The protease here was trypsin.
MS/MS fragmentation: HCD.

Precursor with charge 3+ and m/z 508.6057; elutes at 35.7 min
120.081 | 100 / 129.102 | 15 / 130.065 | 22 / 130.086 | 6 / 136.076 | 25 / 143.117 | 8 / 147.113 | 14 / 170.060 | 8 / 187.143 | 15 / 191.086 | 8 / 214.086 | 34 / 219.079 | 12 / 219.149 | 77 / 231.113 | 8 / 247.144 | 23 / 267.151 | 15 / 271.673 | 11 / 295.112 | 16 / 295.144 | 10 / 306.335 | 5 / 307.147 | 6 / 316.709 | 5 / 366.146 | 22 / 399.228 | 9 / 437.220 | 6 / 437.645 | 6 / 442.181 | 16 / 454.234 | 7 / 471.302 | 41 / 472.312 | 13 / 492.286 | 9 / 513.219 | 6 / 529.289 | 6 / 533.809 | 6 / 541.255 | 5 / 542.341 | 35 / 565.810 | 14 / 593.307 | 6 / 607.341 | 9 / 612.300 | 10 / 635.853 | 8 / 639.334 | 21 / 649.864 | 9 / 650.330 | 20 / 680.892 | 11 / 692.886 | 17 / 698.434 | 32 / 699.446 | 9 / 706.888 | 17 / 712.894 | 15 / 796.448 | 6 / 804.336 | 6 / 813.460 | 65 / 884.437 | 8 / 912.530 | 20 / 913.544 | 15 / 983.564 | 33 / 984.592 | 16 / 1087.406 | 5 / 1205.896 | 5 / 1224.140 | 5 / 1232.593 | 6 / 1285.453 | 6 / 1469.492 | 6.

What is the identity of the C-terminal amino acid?
K (lysine).

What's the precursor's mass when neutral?
Taking the proton mass 1.00728 off the m/z and then multiplying by 3 gives 1522.795 Da.

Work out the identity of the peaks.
{"y1+": 147.113, "y4+": 471.302, "y5+": 542.341, "y5++": 271.673, "y7+": 698.434, "y8+": 813.460, "y9+": 912.530, "y10+": 983.564, "y10++": 492.286, "y11++": 565.810, "y12++": 639.334, "b2+": 247.144, "b4+": 541.255, "y1-H2O+": 129.102, "y1-NH3+": 130.086, "y12-CH4SO++": 607.341, "a2+": 219.149, "internal-M[Oxidation]A-CO": 191.086, "internal-M[Oxidation]A": 219.079, "internal-FF-CO": 267.151, "internal-FM[Oxidation]": 295.112, "internal-FF": 295.144, "internal-FM[Oxidation]A": 366.146, "internal-FFM[Oxidation]": 442.181, "internal-FFM[Oxidation]A": 513.219, "immonium F": 120.081}

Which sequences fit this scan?
VFFM[Oxidation]AVDGVAPRAK
Probability: 99%

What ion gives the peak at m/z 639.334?
m/z 639.334 is labelled y12++, which refers to the last 12 residues (FMAVDGVAPRAK), charge 2+.

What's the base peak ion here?
What appears at m/z 120.081 is immonium F, namely the immonium ion of phenylalanine.